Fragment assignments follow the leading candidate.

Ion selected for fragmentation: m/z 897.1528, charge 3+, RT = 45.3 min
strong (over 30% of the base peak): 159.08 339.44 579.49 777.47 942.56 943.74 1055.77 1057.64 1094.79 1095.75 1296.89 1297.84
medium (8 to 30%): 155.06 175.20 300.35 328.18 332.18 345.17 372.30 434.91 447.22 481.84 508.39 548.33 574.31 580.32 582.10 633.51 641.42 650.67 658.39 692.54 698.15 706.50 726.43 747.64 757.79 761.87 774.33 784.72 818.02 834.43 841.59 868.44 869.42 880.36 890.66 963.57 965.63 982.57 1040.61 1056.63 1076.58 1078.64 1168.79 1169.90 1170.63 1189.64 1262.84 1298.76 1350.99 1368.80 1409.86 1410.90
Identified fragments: 175.20 (y1 +R) | 508.39 (y4 +YGI) | 579.49 (y5 +A) | 692.54 (y6 +L) | 942.56 (y8 +CF) | 1055.77 (y9 +L) | 1168.79 (y10 +I) | 1296.89 (y12 +GA) | 1409.86 (y13 +I) | 868.44 (b8) | 761.87 (b14^2) | 818.02 (b15^2 +I) | 372.30 (b3-NH3) | 633.51 (b6-NH3) | 963.57 (b9-H2O) | 1262.84 (b11-H2O) | 159.08 (W immonium) | 1056.63 (y9 M+1) | 1169.90 (y10 M+1) | 1297.84 (y12 M+1) | 1410.90 (y13 M+1)
Top candidate: QLFGGFSMLLWIGAILCFLAYGIR (prob. 99%)
PTMs: none; Theoretical neutral mass: 2688.4324 Da; Mass error: +1.5 ppm; Matched intensity: 44%; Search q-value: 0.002; Stretches of unproven order: Q1-M8, L9-W11, G13-A14, C17-F18, Y21-I23

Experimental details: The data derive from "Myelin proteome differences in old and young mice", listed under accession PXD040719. Source species: Mus musculus. Experimental condition: strain: C57BL/6J; material: sciatic nerve myelin fraction (pooled nerves); extract: myelin isolated by sucrose gradient ultracentrifugation. The proteins had been digested by trypsin. Instrument and fragmentation method: Orbitrap Fusion Lumos, HCD. MS2 resolution: low (0.5 m/z tolerance).